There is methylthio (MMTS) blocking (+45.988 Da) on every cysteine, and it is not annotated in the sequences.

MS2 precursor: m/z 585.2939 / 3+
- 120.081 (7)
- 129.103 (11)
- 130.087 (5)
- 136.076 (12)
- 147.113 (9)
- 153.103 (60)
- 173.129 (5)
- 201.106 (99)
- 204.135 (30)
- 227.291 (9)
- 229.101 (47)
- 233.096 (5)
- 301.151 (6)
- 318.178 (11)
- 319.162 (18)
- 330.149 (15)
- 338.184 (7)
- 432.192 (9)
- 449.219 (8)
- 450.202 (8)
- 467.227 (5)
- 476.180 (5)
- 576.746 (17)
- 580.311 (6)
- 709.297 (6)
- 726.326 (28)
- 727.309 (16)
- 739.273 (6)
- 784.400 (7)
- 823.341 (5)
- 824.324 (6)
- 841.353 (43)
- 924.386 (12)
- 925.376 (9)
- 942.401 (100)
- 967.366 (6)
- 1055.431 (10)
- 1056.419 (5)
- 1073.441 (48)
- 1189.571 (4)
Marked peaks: 338.184 -> y2+, 467.227 -> y3+, 580.311 -> y4+, 784.400 -> y6+, 1189.571 -> y9+, 449.219 -> y3-H2O+, 450.202 -> y3-NH3+, 173.129 -> a2+, 120.081 -> imm(F), 136.076 -> imm(Y)
Best candidate: VTNLHQNYGFIEYR, 0.90
Mods: none; Molecular formula: C80H116N22O23; Calculated mass: 1752.8584 Da; Error: +0.9 ppm; Explained intensity: 10%; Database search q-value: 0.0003; Precursor neutral mass: 1752.860 Da; Order not fixed by the main ion series: V1-H5, Q6-Y8, G9-F10, Y13-R14

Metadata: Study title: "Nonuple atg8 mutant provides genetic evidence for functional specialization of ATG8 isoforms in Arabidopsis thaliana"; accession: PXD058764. The specimen is from Arabidopsis thaliana. The protease used was trypsin. Fragment spectra were generated by HCD and measured on Orbitrap Exploris 480.